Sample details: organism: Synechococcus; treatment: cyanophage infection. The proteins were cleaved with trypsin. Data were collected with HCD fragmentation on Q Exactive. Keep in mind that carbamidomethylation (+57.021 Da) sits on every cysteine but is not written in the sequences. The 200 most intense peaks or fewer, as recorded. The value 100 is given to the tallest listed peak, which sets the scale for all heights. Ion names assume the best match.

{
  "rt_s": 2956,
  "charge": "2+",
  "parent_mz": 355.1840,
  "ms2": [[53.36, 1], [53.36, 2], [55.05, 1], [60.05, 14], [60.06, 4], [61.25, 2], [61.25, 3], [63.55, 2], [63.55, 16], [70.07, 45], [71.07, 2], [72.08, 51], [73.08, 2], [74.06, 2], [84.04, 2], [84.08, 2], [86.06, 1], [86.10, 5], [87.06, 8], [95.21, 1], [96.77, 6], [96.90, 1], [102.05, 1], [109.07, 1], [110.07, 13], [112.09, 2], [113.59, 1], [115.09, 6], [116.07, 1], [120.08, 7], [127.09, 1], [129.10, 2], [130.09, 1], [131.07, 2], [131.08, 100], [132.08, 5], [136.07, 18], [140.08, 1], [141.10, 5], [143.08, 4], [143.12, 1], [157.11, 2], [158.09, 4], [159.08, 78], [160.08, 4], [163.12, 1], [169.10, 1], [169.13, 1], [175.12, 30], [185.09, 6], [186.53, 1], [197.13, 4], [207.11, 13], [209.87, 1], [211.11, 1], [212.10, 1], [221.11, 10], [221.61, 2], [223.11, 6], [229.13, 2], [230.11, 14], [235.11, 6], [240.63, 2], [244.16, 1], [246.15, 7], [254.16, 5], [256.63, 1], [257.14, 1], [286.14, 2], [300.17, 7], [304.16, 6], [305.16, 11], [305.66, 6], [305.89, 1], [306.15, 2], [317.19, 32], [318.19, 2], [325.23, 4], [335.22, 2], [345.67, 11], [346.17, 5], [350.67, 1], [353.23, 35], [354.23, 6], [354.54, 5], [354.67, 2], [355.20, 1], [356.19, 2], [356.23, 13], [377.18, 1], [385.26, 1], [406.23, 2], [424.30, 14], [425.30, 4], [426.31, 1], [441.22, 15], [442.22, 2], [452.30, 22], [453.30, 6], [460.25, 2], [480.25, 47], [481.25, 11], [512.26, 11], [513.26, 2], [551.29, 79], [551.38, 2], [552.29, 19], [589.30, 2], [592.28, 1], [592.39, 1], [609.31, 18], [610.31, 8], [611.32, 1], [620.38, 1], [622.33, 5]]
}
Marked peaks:
131.08 → a2
551.29 → y5
159.08 → b2
480.25 → y4
317.19 → y3
175.12 → y1
552.29 → y5+i
136.07 → Imm-Y
60.05 → a1
230.11 → b3
207.11 → internal-AY-CO
481.25 → y4+i
246.15 → y2
300.17 → y3-NH3
115.09 → internal-AA-CO
235.11 → internal-AY
622.33 → y6
132.08 → a2+i
158.09 → y1-NH3
160.08 → b2+i
143.08 → internal-AA
229.13 → y2-NH3
240.63 → y4²⁺
157.11 → y1-H2O
318.19 → y3+i
112.09 → Imm-R-NH3
212.10 → b3-H2O
Proposed peptides: {"SAAYAAR": 0.99}
Calculated mass: 708.3555 Da
Matched intensity: 52%
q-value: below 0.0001
Precursor neutral mass: 708.353 Da
Order not shown by the fragments: none
Likely also present: RPVVPAHER, 3+, precursor 354.20. Ions: b2 254.16, y2 304.16, b3 353.23, y3 441.22, b4 452.30, y4 512.26, y5 609.31, b6 620.38